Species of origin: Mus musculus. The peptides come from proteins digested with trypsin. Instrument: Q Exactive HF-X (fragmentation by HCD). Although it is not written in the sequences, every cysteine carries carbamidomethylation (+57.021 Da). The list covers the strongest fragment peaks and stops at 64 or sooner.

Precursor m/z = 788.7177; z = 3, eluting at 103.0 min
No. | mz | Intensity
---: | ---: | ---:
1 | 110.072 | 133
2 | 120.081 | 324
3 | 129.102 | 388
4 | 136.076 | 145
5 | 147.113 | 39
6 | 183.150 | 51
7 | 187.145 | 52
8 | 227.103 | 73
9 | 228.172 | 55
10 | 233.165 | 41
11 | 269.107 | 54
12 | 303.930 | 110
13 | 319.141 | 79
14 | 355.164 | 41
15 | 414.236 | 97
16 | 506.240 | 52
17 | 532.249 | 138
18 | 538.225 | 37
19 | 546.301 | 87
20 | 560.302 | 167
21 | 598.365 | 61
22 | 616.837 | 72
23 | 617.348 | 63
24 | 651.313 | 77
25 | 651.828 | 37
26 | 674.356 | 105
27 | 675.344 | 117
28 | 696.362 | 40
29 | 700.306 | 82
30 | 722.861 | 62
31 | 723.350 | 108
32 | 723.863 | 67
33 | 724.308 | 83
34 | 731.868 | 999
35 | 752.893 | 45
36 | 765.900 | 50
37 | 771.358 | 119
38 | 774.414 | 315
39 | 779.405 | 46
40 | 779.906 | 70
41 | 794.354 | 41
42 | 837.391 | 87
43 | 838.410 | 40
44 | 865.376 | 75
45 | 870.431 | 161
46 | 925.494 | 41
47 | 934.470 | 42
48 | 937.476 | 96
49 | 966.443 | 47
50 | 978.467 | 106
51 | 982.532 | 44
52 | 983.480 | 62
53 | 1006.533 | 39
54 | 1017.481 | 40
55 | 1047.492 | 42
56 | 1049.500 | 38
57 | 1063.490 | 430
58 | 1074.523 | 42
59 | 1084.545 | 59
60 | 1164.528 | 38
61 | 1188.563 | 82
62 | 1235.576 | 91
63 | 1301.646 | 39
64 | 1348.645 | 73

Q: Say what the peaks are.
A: 110.072 imm(H), 120.081 imm(F), 129.102 y1-H2O, 147.113 y1, 269.107 b2, 319.141 y5++, 506.240 y4, 532.249 y9++, 724.308 y6, 771.358 b7, 837.391 y7, 870.431 b8, 966.443 y8, 1017.481 b9, 1063.490 y9, 1074.523 b10, 1188.563 b11, 1301.646 b12

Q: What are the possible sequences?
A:
* MHAINGFVFGNLPELSMCAQK [99%]

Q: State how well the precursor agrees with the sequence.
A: From the calculated m/z, 788.7148, an error of +3.7 ppm follows.

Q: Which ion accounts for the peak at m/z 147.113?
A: At m/z 147.113 the ion is y1, which denotes the last residue (K), charge 1+.